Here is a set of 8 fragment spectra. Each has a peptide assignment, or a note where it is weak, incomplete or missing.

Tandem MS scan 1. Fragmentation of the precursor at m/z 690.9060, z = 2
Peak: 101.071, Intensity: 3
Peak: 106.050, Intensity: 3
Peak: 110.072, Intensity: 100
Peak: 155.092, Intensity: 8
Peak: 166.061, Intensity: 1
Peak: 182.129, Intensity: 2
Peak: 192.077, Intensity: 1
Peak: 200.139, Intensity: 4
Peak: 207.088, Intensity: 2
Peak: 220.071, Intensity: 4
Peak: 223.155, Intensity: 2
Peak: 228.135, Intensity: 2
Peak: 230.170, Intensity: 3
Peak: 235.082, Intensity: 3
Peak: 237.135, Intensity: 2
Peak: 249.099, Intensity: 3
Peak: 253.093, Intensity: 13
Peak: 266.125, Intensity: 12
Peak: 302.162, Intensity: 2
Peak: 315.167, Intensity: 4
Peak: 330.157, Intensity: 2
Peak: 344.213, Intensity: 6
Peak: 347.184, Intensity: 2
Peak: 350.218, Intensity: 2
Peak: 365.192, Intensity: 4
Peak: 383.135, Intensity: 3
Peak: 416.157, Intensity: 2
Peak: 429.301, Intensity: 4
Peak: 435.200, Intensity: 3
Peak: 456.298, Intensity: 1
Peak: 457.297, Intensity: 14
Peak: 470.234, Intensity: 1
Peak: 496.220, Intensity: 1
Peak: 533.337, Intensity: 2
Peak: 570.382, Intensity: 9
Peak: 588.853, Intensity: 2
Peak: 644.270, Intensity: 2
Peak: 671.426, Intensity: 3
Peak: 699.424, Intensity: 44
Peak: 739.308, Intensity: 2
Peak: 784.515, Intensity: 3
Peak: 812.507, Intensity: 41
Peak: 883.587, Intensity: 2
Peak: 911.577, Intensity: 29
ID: (+229.16)-NIIELVHQVS
Assignment confidence: 0.99
Other contenders: none close
Peptide ends: one end was not made by the enzyme
Peak identities: 101.071 = immonium Q; 106.050 = y1; 110.072 = immonium H; 200.139 = int QV-CO; 228.135 = int QV; 230.170 = cleaved tag; 237.135 = int VH; 266.125 = int HQ; 315.167 = y3-H2O; 344.213 = b1; 350.218 = int LVH; 365.192 = int VHQ; 429.301 = a2; 457.297 = b2; 470.234 = y4; 570.382 = b3; 588.853 = b8²⁺; 671.426 = a4; 699.424 = b4; 784.515 = a5; 812.507 = b5; 883.587 = a6; 911.577 = b6

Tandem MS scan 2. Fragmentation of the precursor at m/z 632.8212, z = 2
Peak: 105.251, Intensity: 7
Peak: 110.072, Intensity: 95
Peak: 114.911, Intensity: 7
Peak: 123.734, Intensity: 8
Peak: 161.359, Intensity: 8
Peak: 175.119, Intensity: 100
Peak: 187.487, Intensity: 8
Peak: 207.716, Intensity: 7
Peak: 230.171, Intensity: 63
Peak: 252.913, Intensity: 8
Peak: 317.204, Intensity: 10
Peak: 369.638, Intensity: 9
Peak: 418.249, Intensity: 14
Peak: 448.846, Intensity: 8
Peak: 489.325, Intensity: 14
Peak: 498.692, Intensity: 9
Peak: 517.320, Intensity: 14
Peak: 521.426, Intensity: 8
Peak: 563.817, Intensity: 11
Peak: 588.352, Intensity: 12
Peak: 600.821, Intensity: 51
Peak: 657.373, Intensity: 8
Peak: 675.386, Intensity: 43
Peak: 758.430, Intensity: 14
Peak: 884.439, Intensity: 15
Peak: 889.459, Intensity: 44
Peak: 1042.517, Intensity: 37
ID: (+229.16)-STVASMM(+15.99)HR
Assignment confidence: 0.50
Other contenders: (+229.16)-STVASM(+15.99)MHR (confidence 0.45)
The fragments leave the site open.
Peak identities, assuming the first: 110.072 = immonium H; 175.119 = y1; 230.171 = cleaved tag; 317.204 = b1; 418.249 = b2; 489.325 = a3; 517.320 = b3; 588.352 = b4; 600.821 = prec-CH4SO²⁺; 657.373 = b5-H2O; 675.386 = b5; 884.439 = y8-CH4SO; 889.459 = b7-CH4SO

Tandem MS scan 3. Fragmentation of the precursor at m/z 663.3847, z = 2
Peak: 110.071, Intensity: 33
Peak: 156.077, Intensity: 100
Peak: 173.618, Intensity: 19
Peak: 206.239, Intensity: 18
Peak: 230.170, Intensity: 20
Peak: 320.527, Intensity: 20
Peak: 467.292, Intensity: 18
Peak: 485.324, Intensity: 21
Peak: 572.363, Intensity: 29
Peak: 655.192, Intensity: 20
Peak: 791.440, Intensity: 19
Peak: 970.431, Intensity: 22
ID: (+229.16)-AAISVVTAEVH
Assignment confidence: 0.75
Other contenders: something unlisted (confidence 0.25)
Peak identities: 110.071 = immonium H; 156.077 = y1; 230.170 = cleaved tag; 485.324 = b3; 572.363 = b4

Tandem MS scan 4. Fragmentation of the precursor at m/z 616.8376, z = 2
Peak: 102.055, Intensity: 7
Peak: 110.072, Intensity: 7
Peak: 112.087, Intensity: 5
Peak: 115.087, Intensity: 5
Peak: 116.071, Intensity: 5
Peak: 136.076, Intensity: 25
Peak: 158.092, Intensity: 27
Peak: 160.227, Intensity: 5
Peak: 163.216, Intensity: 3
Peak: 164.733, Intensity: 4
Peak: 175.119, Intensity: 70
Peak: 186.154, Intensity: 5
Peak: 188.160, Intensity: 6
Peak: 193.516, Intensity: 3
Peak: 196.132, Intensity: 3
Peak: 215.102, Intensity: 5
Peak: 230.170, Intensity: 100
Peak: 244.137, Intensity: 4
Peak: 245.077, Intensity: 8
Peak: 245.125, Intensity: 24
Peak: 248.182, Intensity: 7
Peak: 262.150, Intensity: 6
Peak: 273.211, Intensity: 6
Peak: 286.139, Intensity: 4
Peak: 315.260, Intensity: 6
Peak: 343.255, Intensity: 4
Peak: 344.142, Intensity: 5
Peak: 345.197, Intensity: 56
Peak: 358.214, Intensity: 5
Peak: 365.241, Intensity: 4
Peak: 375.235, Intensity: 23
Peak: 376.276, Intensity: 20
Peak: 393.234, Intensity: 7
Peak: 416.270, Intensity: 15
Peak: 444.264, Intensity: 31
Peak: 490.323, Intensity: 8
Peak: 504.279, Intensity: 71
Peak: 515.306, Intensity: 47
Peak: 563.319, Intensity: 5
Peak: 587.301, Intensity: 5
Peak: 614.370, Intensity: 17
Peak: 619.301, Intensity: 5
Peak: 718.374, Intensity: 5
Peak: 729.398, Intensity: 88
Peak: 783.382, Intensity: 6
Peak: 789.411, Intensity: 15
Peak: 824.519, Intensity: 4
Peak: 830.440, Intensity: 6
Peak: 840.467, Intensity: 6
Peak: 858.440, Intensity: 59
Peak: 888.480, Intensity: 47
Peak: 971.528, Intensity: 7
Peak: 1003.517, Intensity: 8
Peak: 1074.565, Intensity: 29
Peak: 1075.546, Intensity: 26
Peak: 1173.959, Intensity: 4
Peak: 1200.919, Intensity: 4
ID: (+229.16)-N(+0.98)VAVDELSR
Assignment confidence: 0.99
Other contenders: none close
Peak identities: 102.055 = immonium E; 112.087 = immonium R-NH3; 158.092 = y1-NH3; 175.119 = y1; 215.102 = int VD; 230.170 = cleaved tag; 244.137 = y2-H2O; 245.077 = int DE; 245.125 = y2-NH3; 262.150 = y2; 286.139 = int AVD; 344.142 = int VDE; 345.197 = b1; 375.235 = y3; 416.270 = a2; 444.264 = b2; 504.279 = y4; 515.306 = b3; 614.370 = b4; 619.301 = y5; 718.374 = y6; 729.398 = b5; 789.411 = y7; 830.440 = a6; 858.440 = b6; 888.480 = y8; 971.528 = b7

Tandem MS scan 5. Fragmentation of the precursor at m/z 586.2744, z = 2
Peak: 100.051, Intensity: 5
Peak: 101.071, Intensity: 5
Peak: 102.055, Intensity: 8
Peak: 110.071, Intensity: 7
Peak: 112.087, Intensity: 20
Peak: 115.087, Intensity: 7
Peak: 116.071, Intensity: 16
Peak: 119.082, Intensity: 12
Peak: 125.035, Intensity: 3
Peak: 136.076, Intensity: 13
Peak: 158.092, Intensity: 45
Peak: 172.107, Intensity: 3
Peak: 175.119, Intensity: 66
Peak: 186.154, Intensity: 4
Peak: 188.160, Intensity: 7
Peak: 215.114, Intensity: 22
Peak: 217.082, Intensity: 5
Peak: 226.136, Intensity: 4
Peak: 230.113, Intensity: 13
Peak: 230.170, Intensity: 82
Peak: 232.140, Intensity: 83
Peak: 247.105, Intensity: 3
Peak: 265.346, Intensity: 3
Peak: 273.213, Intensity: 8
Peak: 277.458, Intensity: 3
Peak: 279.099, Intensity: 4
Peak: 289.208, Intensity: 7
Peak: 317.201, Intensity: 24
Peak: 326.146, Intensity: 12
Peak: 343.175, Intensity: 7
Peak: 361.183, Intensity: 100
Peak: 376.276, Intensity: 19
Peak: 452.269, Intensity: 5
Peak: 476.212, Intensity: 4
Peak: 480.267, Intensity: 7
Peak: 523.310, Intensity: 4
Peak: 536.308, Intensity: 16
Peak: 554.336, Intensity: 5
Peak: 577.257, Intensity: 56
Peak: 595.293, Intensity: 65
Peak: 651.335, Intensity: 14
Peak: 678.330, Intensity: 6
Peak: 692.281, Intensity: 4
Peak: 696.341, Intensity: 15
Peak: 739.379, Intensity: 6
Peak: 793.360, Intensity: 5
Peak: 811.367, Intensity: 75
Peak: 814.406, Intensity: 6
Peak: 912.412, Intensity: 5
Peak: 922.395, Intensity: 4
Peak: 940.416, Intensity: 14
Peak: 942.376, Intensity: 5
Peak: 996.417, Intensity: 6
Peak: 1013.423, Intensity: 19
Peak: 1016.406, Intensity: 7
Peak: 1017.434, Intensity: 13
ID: (+229.16)-SYDTDQ(+0.98)GR
Assignment confidence: 0.99
Other contenders: none close
Peak identities: 112.087 = immonium R-NH3; 136.076 = immonium Y; 158.092 = y1-NH3; 175.119 = y1; 215.114 = y2-NH3; 217.082 = int DT; 230.170 = cleaved tag; 232.140 = y2; 279.099 = int YD; 289.208 = a1; 317.201 = b1; 343.175 = y3-H2O; 361.183 = y3; 452.269 = a2; 476.212 = y4; 480.267 = b2; 577.257 = y5; 595.293 = b3; 678.330 = b4-H2O; 692.281 = y6; 696.341 = b4; 793.360 = b5-H2O; 811.367 = b5; 912.412 = a6; 922.395 = b6-H2O; 940.416 = b6

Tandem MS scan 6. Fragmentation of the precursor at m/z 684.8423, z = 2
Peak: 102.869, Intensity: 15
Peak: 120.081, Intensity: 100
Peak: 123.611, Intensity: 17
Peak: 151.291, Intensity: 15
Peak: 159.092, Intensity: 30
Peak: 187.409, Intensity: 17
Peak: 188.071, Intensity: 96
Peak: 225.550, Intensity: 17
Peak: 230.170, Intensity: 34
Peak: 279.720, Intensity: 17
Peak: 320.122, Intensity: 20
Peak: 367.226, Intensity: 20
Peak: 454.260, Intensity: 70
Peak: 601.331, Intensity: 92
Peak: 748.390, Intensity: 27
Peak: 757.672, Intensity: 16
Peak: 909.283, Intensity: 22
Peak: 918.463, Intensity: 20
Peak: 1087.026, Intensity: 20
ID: (+229.16)-HSFFSTIDW
Assignment confidence: 0.99
Other contenders: none close
Peptide ends: one end was not made by the enzyme
Peak identities: 120.081 = immonium F; 159.092 = immonium W; 230.170 = cleaved tag; 320.122 = y2; 367.226 = b1; 454.260 = b2; 601.331 = b3; 748.390 = b4; 918.463 = b6-H2O

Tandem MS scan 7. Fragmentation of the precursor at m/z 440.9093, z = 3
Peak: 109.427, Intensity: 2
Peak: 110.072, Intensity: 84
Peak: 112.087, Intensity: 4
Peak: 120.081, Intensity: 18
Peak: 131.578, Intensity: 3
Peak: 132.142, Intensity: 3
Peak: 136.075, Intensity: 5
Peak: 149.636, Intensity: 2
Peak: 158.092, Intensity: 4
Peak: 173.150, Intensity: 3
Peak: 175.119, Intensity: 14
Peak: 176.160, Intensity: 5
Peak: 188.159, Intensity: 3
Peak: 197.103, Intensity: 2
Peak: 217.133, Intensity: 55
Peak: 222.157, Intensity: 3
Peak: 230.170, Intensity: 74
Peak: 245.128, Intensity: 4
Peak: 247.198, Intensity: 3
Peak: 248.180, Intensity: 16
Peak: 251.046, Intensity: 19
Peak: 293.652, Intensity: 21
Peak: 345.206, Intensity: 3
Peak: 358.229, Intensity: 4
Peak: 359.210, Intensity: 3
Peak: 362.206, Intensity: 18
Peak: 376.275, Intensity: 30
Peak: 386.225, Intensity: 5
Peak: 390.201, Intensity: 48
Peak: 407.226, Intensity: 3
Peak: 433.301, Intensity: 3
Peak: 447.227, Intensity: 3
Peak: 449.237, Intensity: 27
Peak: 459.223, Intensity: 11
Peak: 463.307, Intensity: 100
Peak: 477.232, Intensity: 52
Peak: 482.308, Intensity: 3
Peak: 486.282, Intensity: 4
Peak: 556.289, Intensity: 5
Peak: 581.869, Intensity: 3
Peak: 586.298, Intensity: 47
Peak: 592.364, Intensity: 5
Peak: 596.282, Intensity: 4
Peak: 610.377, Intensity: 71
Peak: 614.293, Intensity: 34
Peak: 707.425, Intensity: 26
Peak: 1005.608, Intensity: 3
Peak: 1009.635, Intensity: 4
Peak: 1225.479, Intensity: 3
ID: (+229.16)-C(+57.02)SHPFSK(+229.16)
Assignment confidence: 0.99
Other contenders: none close
Peptide ends: one end was not made by the enzyme
Peak identities: 110.072 = immonium H; 120.081 = immonium F; 217.133 = int PF-CO; 230.170 = cleaved tag; 245.128 = int PF; 362.206 = a1; 376.275 = y1; 390.201 = b1; 449.237 = a2; 459.223 = b2-H2O; 463.307 = y2; 477.232 = b2; 586.298 = a3; 592.364 = y3-H2O; 596.282 = b3-H2O; 610.377 = y3; 614.293 = b3; 707.425 = y4

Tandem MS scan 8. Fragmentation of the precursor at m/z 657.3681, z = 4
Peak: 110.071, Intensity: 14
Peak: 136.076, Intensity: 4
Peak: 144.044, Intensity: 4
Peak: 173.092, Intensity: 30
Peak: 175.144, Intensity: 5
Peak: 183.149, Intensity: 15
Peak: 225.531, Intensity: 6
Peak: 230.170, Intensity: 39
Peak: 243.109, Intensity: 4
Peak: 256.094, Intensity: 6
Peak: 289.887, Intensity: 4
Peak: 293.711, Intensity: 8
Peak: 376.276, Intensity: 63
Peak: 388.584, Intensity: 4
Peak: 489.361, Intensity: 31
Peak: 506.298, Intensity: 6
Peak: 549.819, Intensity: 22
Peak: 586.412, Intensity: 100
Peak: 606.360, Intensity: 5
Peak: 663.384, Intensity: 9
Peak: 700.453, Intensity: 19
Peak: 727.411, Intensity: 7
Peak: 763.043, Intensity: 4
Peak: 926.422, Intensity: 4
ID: (+229.16)-K(+229.16)AEHSSINQEN(+0.98)GTANPIK(+229.16)
Assignment confidence: 0.45
Other contenders: (+229.16)-K(+229.16)AEHSSINQENGTANPIK(+229.16) isolated at M+1 (confidence 0.40)
Either deamidation, or the instrument picked a heavier isotope.
Peak identities, assuming the first: 110.071 = immonium H; 173.092 = int TA; 230.170 = cleaved tag; 243.109 = int NQ; 293.711 = y3²⁺; 376.276 = y1; 489.361 = y2; 506.298 = b5²⁺; 549.819 = b6²⁺; 586.412 = y3; 606.360 = b7²⁺; 663.384 = b8²⁺; 700.453 = y4; 727.411 = b9²⁺

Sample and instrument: Sample origin: Homo sapiens. Digestion enzyme: trypsin.